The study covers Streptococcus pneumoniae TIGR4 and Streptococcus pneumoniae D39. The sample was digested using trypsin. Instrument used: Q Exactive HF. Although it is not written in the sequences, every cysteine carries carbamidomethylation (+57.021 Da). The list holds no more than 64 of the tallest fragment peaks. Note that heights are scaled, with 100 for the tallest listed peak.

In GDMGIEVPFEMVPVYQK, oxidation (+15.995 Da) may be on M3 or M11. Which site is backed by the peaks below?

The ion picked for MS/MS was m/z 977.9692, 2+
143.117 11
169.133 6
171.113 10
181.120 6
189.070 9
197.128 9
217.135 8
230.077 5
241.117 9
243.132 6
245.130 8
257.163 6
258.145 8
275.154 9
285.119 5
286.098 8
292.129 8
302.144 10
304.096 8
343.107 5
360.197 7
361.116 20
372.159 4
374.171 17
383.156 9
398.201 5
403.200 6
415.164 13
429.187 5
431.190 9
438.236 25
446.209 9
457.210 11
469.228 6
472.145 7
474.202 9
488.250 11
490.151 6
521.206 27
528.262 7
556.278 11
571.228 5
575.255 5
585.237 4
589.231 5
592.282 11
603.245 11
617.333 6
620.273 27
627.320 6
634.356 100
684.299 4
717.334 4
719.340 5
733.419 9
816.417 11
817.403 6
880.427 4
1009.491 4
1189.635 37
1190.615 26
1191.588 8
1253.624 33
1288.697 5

b4 at 361.116, b6 at 603.245 and y10 at 1253.624 can be explained by M11 but not by M3. It is on M11, making the peptide GDMGIEVPFEM(+15.99)VPVYQK.

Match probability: 0.99
Assignments:
- 438.236: y3
- 634.356: y5
- 733.419: y6
- 1253.624: y10
- 627.320: y10²⁺
- 304.096: b3
- 361.116: b4
- 474.202: b5
- 603.245: b6
- 257.163: y2-H2O
- 258.145: y2-NH3
- 617.333: y5-NH3
- 1288.697: y11-CH4SO
- 343.107: b4-H2O
- 585.237: b6-H2O
- 684.299: b7-H2O
- 446.209: a5
- 374.171: int PFE
- 488.250: int PVYQ
- 521.206: int PFEM(+15.99)
- 620.273: int PFEM(+15.99)V